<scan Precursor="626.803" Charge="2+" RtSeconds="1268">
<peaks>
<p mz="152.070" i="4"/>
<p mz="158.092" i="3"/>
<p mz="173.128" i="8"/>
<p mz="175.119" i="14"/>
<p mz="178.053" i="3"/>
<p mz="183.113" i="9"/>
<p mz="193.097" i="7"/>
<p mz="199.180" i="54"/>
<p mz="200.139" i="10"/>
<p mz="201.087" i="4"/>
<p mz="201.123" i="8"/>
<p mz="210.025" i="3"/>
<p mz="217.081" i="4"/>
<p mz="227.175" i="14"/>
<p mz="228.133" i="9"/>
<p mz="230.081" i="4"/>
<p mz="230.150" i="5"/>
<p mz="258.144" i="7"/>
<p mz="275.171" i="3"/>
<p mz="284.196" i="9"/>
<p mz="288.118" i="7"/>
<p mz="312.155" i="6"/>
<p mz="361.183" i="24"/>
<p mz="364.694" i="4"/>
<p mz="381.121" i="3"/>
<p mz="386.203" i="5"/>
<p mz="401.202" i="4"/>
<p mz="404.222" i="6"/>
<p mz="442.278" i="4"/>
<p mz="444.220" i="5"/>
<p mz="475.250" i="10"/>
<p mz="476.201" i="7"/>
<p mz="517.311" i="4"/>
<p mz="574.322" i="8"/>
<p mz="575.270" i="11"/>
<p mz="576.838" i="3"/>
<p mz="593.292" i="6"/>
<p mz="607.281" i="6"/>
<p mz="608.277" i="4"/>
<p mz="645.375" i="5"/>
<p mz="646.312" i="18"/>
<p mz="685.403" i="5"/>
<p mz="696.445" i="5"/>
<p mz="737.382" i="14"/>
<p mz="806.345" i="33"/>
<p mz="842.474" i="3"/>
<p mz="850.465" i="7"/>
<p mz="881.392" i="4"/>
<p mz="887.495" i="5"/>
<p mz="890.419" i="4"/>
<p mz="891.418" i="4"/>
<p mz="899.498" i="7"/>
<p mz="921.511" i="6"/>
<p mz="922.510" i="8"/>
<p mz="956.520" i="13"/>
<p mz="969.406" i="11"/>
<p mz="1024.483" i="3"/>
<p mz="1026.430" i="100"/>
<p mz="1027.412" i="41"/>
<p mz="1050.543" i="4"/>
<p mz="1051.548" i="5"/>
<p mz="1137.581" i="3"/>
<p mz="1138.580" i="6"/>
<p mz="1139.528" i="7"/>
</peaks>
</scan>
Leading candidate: LIGYC[Carbamidomethyl]AVDGER
P(correct): 99%
Competing matches: none
PTMs: carbamidomethylation on C5; Share of listed intensity explained: 50%; Bond coverage: 9 of 10; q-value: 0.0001; Protein: non-specific serine/threonine protein kinase (LOC104212017, A0A1U7VCE7); Residues: 143-153; Stretches of unproven order: G9-E10
Fragment annotation: y1-NH3 (158.092), y1 (175.119), a2 (199.180), b2 (227.175), b3 (284.196), y3 (361.183), int. GYC[Carbamidomethyl] (381.121), y4 (476.201), y5 (575.270), b5 (607.281), y6 (646.312), y7 (806.345), y8 (969.406), y9 (1026.430), y10 (1139.528)
Probably mixed in: LSEALYVAEQK, charge 2, m/z 625.84; its peaks: b2 (201.123), y2 (275.171), b4 (401.202), y4 (475.250), y5 (574.322), y6 (737.382), y7 (850.465), y9 (1050.543), y10 (1137.581)

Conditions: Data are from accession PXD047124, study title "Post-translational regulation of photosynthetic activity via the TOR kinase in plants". The sample was obtained from Nicotiana benthamiana. Conditions of this sample: material: leaf; treatment: biotin labelling; extract: streptavidin enrichment of biotinylated proteins. The protease used was trypsin. Acquired on Q Exactive with HCD.